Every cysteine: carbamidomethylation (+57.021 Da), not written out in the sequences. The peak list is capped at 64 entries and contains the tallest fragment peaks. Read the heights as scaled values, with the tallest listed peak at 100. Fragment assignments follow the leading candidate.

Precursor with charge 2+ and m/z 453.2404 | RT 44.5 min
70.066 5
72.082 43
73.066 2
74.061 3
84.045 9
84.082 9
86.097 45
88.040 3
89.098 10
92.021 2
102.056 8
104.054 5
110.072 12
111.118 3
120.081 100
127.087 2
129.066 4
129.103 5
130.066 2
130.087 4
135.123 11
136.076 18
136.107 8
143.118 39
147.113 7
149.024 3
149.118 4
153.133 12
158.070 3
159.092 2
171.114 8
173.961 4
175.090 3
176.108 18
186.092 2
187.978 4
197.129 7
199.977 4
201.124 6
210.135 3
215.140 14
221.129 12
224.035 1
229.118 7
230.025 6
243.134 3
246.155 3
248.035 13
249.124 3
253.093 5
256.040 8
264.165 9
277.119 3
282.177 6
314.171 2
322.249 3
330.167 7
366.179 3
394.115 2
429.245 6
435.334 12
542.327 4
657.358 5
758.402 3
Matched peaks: {"153.13": "y1 +K(+6.02)", "282.18": "y2 +E", "429.25": "y3 +F", "542.33": "y4 +L", "657.36": "y5 +D", "758.40": "y6 +T", "249.12": "b2 +FT", "135.12": "y1-H2O", "136.11": "y1-NH3", "264.17": "y2-H2O", "221.13": "a2", "330.17": "internal-TDL", "74.06": "Imm-T", "84.05": "Imm-E-H2O", "86.10": "Imm-L/I", "88.04": "Imm-D", "102.06": "Imm-E", "120.08": "Imm-F"}
Proposed peptide: FTDLFEK(+6.02)
Confidence in the match: 95%
Lower-ranked matches: n/a
Modifications: a heavy SILAC label on K7 | Molecular formula: C37[13C]6H62N8O13 | Calculated monoisotopic mass: 904.4638 Da | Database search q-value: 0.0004 | Protein: Programmed cell death 6-interacting protein (Pdcd6ip, Q9WU78) | Protein positions: 351-357 | Taxon: Mus musculus | Neutral mass: 904.466 Da | Stretches of unproven order: none

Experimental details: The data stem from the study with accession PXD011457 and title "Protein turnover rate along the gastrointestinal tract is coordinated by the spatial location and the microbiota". The sample comes from Mus musculus. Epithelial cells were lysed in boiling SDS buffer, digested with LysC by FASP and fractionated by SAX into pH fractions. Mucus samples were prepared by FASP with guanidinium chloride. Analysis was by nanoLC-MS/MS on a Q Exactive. Fragmentation was carried out by HCD.